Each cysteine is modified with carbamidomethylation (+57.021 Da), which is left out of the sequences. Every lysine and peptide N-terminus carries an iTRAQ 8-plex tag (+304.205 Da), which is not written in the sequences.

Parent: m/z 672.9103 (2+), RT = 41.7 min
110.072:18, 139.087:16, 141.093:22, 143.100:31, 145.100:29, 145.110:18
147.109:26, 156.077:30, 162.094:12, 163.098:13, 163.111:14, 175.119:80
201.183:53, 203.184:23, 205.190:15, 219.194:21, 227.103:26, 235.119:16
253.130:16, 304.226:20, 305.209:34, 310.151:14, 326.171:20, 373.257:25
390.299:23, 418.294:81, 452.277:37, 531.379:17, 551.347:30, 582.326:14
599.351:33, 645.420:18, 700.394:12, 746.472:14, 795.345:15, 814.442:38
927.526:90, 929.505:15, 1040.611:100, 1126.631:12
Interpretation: IINTPEVVR
Match probability: 0.99
PTMs: only the fixed ones
Theoretical neutral mass: 1343.8080 Da
Bonds covered: 6 of 8
Source protein: EH domain-containing protein 1 (EHD1, Q9H4M9)
Species: Homo sapiens
Observed mass: 1343.806 Da
Order taken from the database: P5-E6
Peak identities: [(175.119, "y1"), (326.171, "int(PEV)"), (373.257, "y3"), (390.299, "a1"), (418.294, "b1"), (531.379, "b2"), (582.326, "y5-NH3"), (599.351, "y5"), (645.420, "b3"), (700.394, "y6"), (746.472, "b4"), (814.442, "y7"), (927.526, "y8")]

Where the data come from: The material is from Homo sapiens. Experimental condition: material: uterosacral ligament connective tissue. Proteins were cut into peptides with trypsin. Instrument used: Q Exactive.